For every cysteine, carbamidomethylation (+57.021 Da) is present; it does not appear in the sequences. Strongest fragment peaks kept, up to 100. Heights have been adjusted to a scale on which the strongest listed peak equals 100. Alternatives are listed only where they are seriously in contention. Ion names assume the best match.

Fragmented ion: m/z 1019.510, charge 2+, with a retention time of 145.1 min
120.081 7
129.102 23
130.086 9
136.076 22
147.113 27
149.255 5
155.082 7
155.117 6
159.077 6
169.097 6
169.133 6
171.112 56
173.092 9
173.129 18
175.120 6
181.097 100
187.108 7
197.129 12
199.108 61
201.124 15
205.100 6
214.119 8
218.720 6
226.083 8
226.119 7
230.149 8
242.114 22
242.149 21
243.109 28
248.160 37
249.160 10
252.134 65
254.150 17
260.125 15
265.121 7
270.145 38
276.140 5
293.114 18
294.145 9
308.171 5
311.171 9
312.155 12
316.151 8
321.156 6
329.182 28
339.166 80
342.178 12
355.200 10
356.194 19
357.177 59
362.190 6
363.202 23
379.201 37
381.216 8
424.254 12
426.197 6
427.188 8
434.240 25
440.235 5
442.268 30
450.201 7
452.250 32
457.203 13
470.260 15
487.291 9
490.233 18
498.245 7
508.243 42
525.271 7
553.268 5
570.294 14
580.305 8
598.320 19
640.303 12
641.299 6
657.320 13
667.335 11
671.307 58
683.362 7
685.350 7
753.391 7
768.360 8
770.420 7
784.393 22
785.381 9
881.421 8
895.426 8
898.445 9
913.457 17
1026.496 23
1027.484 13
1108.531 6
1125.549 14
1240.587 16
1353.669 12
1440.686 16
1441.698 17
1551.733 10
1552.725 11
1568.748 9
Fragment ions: y1 147.113, y2 248.160, y3 379.201, y4 508.243, y5 671.307, y6 784.393, y8 1026.496, y9 1125.549, y10 1240.587, y11 1353.669, y12 1440.686, y13 1568.748, b2 199.108, b3 270.145, b4 357.177, b5 470.260, b6 598.320, b7 685.350, b9 913.457, y1-18 129.102, y1-17 130.086, y2-18 230.149, y4-18 490.233, y7-17 895.426, y9-17 1108.531, y13-17 1551.733, b2-18 181.097, b3-18 252.134, b4-18 339.166, b5-18 452.250, b6-18 580.305, b7-18 667.335, a2 171.112, a3 242.149, a4 329.182, a5 442.268, int TA-18 155.082, int AS 159.077, int TA 173.092, int SL-28 173.129, int SL 201.124, int VN 214.119, int TAS-18 242.114, int NQ 243.109, int TAS 260.125, int YE 293.114, int SLD 316.151, int VNQ 342.178, int NQL 356.194, int DVNQ 457.203, Y immonium 136.076, y12 13C 1441.698, y13-17 13C 1552.725
First choice: PTASLQSLDVNQLYEMTK, probability 0.99
Mods: none; Molecular formula: C88H144N22O31S; Calculated monoisotopic mass: 2037.0089 Da; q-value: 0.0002; From protein: PTS-dependent dihydroxyacetone kinase, ADP-binding subunit (dhaL, B4EW91); Taxon: Proteus mirabilis; Measured neutral mass: 2037.005 Da; Stretches of unproven order: P1-T2, N11-Q12

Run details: Organisms in this study: Candida albicans and Proteus mirabilis HI4320. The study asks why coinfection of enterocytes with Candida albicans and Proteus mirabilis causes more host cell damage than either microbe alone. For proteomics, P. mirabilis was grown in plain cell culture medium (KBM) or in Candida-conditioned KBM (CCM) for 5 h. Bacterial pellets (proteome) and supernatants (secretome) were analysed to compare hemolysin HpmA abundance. Sample conditions: strain: HI4320; medium: KBM cell culture medium; treatment: none (unconditioned medium); time: 5 h. Digestion: trypsin. Analysis was carried out on Q Exactive HF.